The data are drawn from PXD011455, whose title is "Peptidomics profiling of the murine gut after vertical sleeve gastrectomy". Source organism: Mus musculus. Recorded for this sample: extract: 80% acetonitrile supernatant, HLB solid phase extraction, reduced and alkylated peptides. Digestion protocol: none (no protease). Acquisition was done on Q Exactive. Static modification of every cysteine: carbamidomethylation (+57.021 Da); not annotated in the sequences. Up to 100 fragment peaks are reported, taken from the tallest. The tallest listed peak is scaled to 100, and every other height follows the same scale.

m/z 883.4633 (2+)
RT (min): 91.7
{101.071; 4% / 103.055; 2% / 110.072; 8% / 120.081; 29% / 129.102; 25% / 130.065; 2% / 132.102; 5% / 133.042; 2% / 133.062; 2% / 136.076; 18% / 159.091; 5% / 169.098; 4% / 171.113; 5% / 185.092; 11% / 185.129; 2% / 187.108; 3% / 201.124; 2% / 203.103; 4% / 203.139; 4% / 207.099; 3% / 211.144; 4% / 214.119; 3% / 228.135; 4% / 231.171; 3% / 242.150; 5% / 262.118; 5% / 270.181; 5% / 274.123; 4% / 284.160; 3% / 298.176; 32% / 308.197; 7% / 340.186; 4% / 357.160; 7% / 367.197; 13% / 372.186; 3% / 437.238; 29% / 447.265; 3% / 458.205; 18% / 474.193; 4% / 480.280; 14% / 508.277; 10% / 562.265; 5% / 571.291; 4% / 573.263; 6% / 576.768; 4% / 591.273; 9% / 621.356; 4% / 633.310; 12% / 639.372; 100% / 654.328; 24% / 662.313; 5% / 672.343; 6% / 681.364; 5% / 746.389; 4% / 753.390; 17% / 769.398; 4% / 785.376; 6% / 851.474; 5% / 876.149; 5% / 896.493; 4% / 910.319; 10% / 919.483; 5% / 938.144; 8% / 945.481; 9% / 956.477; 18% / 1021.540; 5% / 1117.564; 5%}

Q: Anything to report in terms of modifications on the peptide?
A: Yes, record acetylation on the N-terminus.

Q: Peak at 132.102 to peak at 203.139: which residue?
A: Taking the difference yields 71.037, in agreement with alanine (A), residue mass 71.037.

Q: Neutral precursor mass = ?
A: 1764.912 Da; that is (m/z − 1.00728) times 2.

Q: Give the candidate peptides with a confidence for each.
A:
1. (ac)-AALCLTVNAGNPPLEAL (0.99)

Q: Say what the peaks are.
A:
m/z 639.372: y6
m/z 298.176: b3
m/z 437.238: internal PPLE
m/z 654.328: b6-H2O
m/z 458.205: b4
m/z 753.390: b7-H2O
m/z 185.092: b2
m/z 508.277: internal PPLEA
m/z 308.197: internal PPL
m/z 672.343: b6
m/z 132.102: y1
m/z 270.181: a3
m/z 621.356: y6-H2O
m/z 340.186: internal PLE
m/z 571.291: b5
m/z 211.144: internal PL
m/z 274.123: internal LC
m/z 203.139: y2
m/z 214.119: internal VN
m/z 201.124: internal TV
m/z 185.129: y2-H2O
m/z 133.042: C(cam) immonium